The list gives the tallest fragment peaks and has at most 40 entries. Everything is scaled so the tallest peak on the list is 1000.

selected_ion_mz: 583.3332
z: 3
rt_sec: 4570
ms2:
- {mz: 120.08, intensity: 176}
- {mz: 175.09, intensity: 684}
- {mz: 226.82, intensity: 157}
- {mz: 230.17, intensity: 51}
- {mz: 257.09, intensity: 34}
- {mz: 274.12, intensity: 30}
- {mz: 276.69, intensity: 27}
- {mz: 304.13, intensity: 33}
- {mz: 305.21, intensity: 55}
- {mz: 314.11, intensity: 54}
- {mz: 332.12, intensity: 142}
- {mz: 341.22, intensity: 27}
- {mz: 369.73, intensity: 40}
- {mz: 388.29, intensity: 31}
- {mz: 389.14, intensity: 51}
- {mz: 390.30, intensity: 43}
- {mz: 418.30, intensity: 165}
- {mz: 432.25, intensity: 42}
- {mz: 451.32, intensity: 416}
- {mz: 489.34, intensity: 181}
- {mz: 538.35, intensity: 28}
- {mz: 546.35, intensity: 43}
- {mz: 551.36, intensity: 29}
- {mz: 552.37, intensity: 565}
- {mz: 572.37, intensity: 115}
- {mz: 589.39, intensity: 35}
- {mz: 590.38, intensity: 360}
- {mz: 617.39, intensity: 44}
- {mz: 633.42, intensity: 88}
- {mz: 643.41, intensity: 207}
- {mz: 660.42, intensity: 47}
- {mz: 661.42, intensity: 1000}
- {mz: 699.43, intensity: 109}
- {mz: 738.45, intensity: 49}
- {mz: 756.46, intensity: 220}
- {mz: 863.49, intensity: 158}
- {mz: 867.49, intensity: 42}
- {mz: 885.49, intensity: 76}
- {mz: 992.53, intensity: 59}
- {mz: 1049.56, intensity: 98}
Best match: [TMTpro]-LATAW[Oxidation]EGFTK[TMTpro]
Confidence: highly likely, 90%
Monoisotopic mass: 1746.9802 Da; Precursor error: -1.4 ppm; Backbone bonds with an ion: 9 of 9; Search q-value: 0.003; Measured neutral mass: 1746.978 Da; Residues whose order the peaks leave open: none
Assigned peaks: 451.32 = y1, 552.37 = y2, 276.69 = y2(2+), 699.43 = y3, 756.46 = y4, 885.49 = y5, 418.30 = b1, 489.34 = b2, 590.38 = b3, 661.42 = b4, 863.49 = b5, 992.53 = b6, 1049.56 = b7, 341.22 = y3-H2O(2+), 738.45 = y4-H2O, 369.73 = y4-H2O(2+), 867.49 = y5-H2O, 572.37 = b3-H2O, 643.41 = b4-H2O, 390.30 = a1, 633.42 = a4, 274.12 = int(AW[Oxidation]), 304.13 = int(W[Oxidation]E-CO), 314.11 = int(W[Oxidation]E-H2O), 332.12 = int(W[Oxidation]E), 389.14 = int(W[Oxidation]EG), 120.08 = Imm-F, 305.21 = whole tag

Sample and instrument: The peptides result from digestion with trypsin. Tandem mass spectra were obtained on Orbitrap Fusion Lumos.